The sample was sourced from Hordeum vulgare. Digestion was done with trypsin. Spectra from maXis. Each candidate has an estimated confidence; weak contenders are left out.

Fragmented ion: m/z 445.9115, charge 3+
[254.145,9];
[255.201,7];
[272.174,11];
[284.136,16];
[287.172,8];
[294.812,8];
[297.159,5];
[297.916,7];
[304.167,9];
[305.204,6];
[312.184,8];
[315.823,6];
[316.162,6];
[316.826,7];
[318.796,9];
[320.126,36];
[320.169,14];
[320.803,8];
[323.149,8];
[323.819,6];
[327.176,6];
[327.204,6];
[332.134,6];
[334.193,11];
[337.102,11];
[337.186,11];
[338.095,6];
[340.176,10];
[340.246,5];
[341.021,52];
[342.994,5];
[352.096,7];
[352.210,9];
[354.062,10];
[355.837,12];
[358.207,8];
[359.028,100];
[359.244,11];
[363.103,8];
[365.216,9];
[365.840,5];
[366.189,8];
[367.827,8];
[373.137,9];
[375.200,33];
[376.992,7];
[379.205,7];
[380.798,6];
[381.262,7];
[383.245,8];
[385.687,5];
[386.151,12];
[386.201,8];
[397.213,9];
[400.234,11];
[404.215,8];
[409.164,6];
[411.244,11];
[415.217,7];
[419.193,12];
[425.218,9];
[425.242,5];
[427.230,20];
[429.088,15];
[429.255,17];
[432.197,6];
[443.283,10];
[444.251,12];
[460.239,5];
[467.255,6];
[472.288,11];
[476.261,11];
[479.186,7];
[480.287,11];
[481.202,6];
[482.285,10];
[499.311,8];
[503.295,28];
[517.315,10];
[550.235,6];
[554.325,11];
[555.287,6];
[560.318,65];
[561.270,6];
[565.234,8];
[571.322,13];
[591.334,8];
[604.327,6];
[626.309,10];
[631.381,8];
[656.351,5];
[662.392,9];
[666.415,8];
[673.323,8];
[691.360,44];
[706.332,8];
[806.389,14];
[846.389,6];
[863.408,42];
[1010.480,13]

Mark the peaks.
304.167 → y2
375.200 → y3
503.295 → y4
560.318 → y5
691.360 → y6
806.389 → y7
863.408 → y8
1010.480 → y9
846.389 → y8-NH3
320.126 → FGD internal
419.193 → VFGD internal
432.197 → DMGK internal

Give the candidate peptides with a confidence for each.
1. IIVFGDMGKAER, firm, 99%

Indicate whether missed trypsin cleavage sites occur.
1; cleavage was missed after K9.

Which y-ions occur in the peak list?
y2, y3, y4, y5, y6, y7, y8 and y9.

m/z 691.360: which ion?
The ion y6 accounts for m/z 691.360: the last 6 residues (MGKAER), charge 1+.

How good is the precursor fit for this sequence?
The error is +8.2 ppm, given a calculated m/z of 445.9078.